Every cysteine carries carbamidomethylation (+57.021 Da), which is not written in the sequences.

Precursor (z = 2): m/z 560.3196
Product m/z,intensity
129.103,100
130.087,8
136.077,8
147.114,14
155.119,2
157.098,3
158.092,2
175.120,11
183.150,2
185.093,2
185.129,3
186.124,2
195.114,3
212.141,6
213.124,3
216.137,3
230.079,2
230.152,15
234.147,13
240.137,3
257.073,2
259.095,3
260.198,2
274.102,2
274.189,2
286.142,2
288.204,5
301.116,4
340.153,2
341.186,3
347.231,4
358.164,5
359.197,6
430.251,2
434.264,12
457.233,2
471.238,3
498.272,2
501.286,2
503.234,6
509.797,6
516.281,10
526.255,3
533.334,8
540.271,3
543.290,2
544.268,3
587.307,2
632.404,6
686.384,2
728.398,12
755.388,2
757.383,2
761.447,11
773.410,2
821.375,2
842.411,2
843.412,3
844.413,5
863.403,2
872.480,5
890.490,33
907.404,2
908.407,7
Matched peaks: 147.114 -> y1+ +K | 234.147 -> y2+ +S | 347.231 -> y3+ +L | 434.264 -> y4+ +S | 533.334 -> y5+ +V | 632.404 -> y6+ +V | 761.447 -> y7+ +E | 890.490 -> y8+ +E | 509.797 -> y9++ +K | 230.152 -> b2+ +TK | 359.197 -> b3+ +E | 587.307 -> b5+ +EV | 686.384 -> b6+ +V | 773.410 -> b7+ +S | 129.103 -> y1-H2O+ | 130.087 -> y1-NH3+ | 216.137 -> y2-H2O+ | 872.480 -> y8-H2O+ | 501.286 -> y9-NH3++ | 212.141 -> b2-H2O+ | 213.124 -> b2-NH3+ | 341.186 -> b3-H2O+ | 259.095 -> internal EE | 340.153 -> internal EEV-H2O | 358.164 -> internal EEV | 457.233 -> internal EEVV
Sequence: TKEEVVSLSK
Probability correct: 0.99
Molecular formula: C48H86N12O18
Precursor error: +5.7 ppm
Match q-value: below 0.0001
Protein: Trifunctional enzyme subunit alpha, mitochondrial (692820, Q2F686)
Protein positions: 109-118
Species: Bombyx mori
Residues whose order the peaks leave open: none

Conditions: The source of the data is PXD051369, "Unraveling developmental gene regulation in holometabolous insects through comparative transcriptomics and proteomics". Material from Bombyx mori was analysed. Sample details: material: whole animal; time: egg, freshly laid (white); stage: egg. Protease for the digest: trypsin. The instrument in this experiment was Orbitrap Exploris 480; ions were fragmented by HCD.